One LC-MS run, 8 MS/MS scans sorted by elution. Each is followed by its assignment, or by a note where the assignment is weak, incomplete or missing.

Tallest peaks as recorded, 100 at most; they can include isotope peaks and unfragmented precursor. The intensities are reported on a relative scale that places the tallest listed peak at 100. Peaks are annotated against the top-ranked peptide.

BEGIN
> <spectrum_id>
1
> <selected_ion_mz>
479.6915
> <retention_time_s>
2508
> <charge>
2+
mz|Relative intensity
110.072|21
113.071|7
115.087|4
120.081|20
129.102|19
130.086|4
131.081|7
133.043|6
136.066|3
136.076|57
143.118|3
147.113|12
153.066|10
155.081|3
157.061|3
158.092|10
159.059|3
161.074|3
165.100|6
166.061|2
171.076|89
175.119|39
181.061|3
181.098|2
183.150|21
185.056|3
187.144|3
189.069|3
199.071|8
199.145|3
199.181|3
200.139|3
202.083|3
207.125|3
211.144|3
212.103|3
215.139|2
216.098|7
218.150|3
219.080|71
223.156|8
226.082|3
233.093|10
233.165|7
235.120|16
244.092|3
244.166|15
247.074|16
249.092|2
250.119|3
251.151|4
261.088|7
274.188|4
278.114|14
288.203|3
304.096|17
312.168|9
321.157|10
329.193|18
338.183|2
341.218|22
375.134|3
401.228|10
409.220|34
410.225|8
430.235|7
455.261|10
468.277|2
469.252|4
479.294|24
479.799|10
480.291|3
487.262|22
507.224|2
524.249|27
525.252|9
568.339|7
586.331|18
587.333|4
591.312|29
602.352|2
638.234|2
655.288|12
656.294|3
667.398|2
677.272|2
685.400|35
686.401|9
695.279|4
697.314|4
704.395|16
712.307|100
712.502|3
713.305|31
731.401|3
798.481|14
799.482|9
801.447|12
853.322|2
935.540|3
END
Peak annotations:
175.119  y1 +R
338.183  y2 +Y
409.220  y3 +A
524.249  y4 +D
655.288  y5 +M
712.307  y6 +G
247.074  b2 +DM
304.096  b3 +G
158.092  y1-NH3
321.157  y2-NH3
507.224  y4-NH3
695.279  y6-NH3
219.080  a2
375.134  int(GMDA)
136.076  immonium Y
410.225  y3 M+1
525.252  y4 M+1
656.294  y5 M+1
713.305  y6 M+1
Peptide call: DMGMDAYR
Probability: 99%
Mods: none
Formula: C38H59N11O14S2
Bond coverage: 6 of 7
Residues the ladder does not order: D1-M2

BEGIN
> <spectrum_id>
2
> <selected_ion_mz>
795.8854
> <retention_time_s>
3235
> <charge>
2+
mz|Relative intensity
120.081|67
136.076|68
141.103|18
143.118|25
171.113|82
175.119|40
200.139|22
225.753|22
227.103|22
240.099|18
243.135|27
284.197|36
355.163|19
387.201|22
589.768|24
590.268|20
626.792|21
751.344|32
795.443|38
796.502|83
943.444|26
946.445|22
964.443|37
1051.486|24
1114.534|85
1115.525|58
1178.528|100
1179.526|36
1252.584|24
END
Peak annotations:
175.119  y1 +R
751.344  y7
1178.528  y11
589.768  y11++
171.113  b2 +AV
284.197  b3 +L
946.445  y9-CH4SO
1114.534  y11-CH4SO
143.118  a2
590.268  y11++ M+1
1179.526  y11 M+1
Peptide call: AVLEPAMQGSDM(+15.99)IGR
Probability: 80%
Runners-up: AVLEPAM(+15.99)QGSDMIGR (prob. 10%)

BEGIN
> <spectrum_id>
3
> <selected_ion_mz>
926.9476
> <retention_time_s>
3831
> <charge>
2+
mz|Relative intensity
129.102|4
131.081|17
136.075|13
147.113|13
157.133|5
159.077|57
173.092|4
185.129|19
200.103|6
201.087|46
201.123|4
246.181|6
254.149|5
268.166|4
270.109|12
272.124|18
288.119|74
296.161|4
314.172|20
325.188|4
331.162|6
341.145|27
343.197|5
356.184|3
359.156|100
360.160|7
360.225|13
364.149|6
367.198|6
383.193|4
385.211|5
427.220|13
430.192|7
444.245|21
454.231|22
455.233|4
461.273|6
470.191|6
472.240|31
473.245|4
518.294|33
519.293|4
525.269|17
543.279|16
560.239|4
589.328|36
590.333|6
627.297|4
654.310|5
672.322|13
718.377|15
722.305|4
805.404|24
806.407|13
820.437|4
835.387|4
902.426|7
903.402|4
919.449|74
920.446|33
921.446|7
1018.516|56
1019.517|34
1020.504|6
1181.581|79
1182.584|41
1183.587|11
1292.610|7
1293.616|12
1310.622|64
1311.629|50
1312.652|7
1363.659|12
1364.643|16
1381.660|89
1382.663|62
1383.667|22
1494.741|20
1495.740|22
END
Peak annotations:
147.113  y1 +K
246.181  y2 +V
360.225  y3 +N
461.273  y4 +T
518.294  y5 +G
589.328  y6 +A
718.377  y7 +E
805.404  y8 +S
919.449  y9 +N
1018.516  y10 +V
1181.581  y11 +Y
1310.622  y12 +E
1381.660  y13 +A
1494.741  y14 +L
159.077  b2 +SA
288.119  b3 +E
359.156  b4 +A
472.240  b5 +L
543.279  b6 +A
672.322  b7 +E
835.387  b8 +Y
129.102  y1-H2O
343.197  y3-NH3
444.245  y4-NH3
902.426  y9-NH3
1292.610  y12-H2O
1363.659  y13-H2O
1364.643  y13-NH3
270.109  b3-H2O
341.145  b4-H2O
454.231  b5-H2O
525.269  b6-H2O
654.310  b7-H2O
131.081  a2
331.162  a4
157.133  int(AL-CO)
173.092  int(AE-CO)
185.129  int(AL)
201.087  int(AE)
272.124  int(AEA)
296.161  int(EAL-H2O)
314.172  int(EAL)
364.149  int(AEY)
385.211  int(AEAL)
430.192  int(VNSE)
136.075  immonium Y
360.160  b4 M+1
455.233  b5-H2O M+1
473.245  b5 M+1
519.293  y5 M+1
590.333  y6 M+1
806.407  y8 M+1
920.446  y9 M+1
921.446  y9 M+2
1019.517  y10 M+1
1182.584  y11 M+1
1183.587  y11 M+2
1311.629  y12 M+1
1382.663  y13 M+1
1383.667  y13 M+2
1495.740  y14 M+1
Peptide call: SAEALAEYVNSEAGTNVK
Probability: 99%
Mods: none
Formula: C78H125N21O31
Bond coverage: 16 of 17
Residues the ladder does not order: S1-A2

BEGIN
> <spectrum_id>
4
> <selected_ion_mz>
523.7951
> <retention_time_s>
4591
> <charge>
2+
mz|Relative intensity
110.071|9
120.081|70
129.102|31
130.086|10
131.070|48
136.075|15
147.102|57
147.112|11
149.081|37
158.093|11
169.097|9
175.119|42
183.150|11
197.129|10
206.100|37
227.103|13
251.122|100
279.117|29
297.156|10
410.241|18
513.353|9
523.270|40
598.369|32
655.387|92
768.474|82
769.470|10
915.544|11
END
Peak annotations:
175.119  y1 +R
598.369  y5
655.387  y6 +G
768.474  y7 +L
915.544  y8 +F
279.117  b2 +MF
158.093  y1-NH3
251.122  a2
120.081  immonium F
Peptide call: MFLGPINVR
Probability: 99%
Mods: none
Formula: C48H79N13O11S
Bond coverage: 5 of 8
Residues the ladder does not order: P5-V8

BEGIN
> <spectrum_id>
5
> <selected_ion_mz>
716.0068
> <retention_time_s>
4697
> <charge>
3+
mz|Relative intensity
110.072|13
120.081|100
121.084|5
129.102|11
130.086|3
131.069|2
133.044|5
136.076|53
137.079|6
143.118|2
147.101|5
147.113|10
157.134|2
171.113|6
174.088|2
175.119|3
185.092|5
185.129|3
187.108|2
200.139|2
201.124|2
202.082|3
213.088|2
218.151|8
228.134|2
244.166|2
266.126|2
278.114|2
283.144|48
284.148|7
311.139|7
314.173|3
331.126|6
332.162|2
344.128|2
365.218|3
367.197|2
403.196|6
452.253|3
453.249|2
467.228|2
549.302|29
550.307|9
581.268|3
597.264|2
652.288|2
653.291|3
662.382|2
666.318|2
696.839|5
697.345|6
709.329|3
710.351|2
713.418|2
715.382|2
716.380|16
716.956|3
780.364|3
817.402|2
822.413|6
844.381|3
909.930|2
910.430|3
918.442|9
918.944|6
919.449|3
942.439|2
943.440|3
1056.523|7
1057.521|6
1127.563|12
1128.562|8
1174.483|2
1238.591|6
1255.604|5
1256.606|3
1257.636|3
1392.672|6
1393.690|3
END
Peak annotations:
147.113  y1 +K
218.151  y2 +A
365.218  y3 +F
452.253  y4 +S
549.302  y5 +P
662.382  y6 +L
822.413  y7 +C(+57.02)
1056.523  y9 +SF
1127.563  y10 +A
1255.604  y11 +Q
1392.672  y12 +H
696.839  y12++
918.442  y16++
311.139  b2 +FY
129.102  y1-H2O
130.086  y1-NH3
200.139  y2-H2O
201.124  y2-NH3
403.196  y7-NH3++
1238.591  y11-NH3
909.930  y16-NH3++
283.144  a2
174.088  int(NS-CO)
185.092  int(PS)
202.082  int(NS)
266.126  int(HQ)
278.114  int(YN)
331.126  int(NSE)
332.162  int(PSF)
467.228  int(SEIH)
110.072  immonium H
120.081  immonium F
133.044  immonium C(cam)
136.076  immonium Y
121.084  immonium F M+1
137.079  immonium Y M+1
284.148  a2 M+1
550.307  y5 M+1
697.345  y12++ M+1
910.430  y16-NH3++ M+1
918.944  y16++ M+1
919.449  y16++ M+2
1057.521  y9 M+1
1128.562  y10 M+1
1256.606  y11 M+1
Peptide call: FYNSEIHQASFC(+57.02)LPSFAK
Probability: 99%
Mods: carbamidomethylation on C12
Formula: C99H140N24O28S
Bond coverage: 12 of 17
Residues the ladder does not order: F1-Y2, N3-I6, S10-F11

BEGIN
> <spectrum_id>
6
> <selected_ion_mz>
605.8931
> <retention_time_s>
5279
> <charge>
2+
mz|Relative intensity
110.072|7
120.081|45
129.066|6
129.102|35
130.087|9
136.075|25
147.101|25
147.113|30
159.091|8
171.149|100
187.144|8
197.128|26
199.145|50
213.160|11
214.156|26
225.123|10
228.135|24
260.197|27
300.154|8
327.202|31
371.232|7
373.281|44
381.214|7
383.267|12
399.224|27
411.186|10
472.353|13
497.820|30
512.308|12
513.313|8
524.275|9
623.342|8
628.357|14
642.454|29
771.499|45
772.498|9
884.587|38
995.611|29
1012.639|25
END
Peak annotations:
147.113  y1 +K
260.197  y2 +L
373.281  y3 +I
472.353  y4 +V
642.454  y6 +GL
771.499  y7 +E
884.587  y8 +I
1012.639  y9 +Q
199.145  b2 +VV
327.202  b3 +Q
129.102  y1-H2O
130.087  y1-NH3
995.611  y9-NH3
497.820  y9-H2O++
171.149  a2
213.160  int(LV)
228.135  int(VQ)
300.154  int(IEG)
383.267  int(GLVI)
399.224  int(EGLV)
772.498  y7 M+1
Peptide call: VVQIEGLVILK
Probability: 99%
Mods: none
Formula: C57H103N13O15
Bond coverage: 8 of 10
Residues the ladder does not order: G6-L7

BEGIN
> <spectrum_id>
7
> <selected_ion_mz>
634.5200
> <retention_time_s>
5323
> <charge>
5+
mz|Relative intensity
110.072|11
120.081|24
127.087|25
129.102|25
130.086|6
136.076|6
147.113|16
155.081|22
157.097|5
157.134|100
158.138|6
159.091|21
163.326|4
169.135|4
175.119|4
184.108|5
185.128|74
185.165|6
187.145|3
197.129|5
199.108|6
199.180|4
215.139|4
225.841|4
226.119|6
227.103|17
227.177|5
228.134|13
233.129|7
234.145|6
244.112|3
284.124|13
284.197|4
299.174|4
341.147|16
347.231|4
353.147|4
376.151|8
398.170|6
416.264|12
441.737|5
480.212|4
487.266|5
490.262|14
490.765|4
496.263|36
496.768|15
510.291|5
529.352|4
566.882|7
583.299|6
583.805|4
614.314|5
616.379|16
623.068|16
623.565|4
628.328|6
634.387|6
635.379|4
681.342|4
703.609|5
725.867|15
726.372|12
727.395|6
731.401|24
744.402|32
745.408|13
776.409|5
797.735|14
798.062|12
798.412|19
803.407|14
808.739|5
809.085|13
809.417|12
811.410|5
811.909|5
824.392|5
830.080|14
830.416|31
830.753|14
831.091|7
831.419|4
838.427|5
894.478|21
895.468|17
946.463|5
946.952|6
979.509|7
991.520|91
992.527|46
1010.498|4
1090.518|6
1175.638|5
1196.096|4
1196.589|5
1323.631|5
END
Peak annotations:
147.113  y1 +K
234.145  y2 +S
347.231  y3 +L
510.291  y4 +Y
744.402  y6 +PH
1323.631  y11
1196.096  y19++
797.735  y19+++
830.080  y20+++ +P
185.128  b2 +AL
284.197  b3 +V
129.102  y1-H2O
130.086  y1-NH3
157.134  a2
284.124  int(GPE)
341.147  int(PEN)
398.170  int(GPEN)
745.408  int(PQFKPF)
110.072  immonium H
120.081  immonium F
136.076  immonium Y
159.091  immonium W
158.138  a2 M+1
830.416  y20+++ M+1
830.753  y20+++ M+2
831.091  y20+++ M+3
1196.589  y19++ M+1
Peptide call: ALVGPENPPQFKPFHWGIDFM(+15.99)PHYLSK
Probability: 90%
Mods: oxidation on M21
Formula: C152H214N36O37S
Bond coverage: 10 of 26
Residues the ladder does not order: A1-L2, G4-N7, P9-W16, G17-M21, P22-H23
Probably co-isolated: ALSEVAGVALPYDSLGAIR [z=3] - y1 175.119, y4 416.264, y6 616.379, b7 628.328, b8 727.395, y7 731.401, y9 991.520, y11 1175.638

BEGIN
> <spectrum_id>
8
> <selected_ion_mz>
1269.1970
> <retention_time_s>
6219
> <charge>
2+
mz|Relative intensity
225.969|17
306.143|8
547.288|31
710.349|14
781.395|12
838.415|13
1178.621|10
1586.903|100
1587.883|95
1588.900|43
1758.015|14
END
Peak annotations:
1178.621  y11
1586.903  y15
547.288  b6
710.349  b7 +Y
781.395  b8 +A
838.415  b9 +G
Peptide call: AAVYAAYAGIPVVITSGFANNNIIK
Probability: 90%
Mods: none
Formula: C118H185N29O33
Bond coverage: 6 of 24
Residues the ladder does not order: A1-A6, P11-I14, T15-K25

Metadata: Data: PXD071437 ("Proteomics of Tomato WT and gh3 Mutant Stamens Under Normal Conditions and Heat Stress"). Species of origin: Solanum lycopersicum. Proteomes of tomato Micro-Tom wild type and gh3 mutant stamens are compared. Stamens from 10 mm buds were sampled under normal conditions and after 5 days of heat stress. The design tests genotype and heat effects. Digestion protease: trypsin. The peptides were measured on Q Exactive.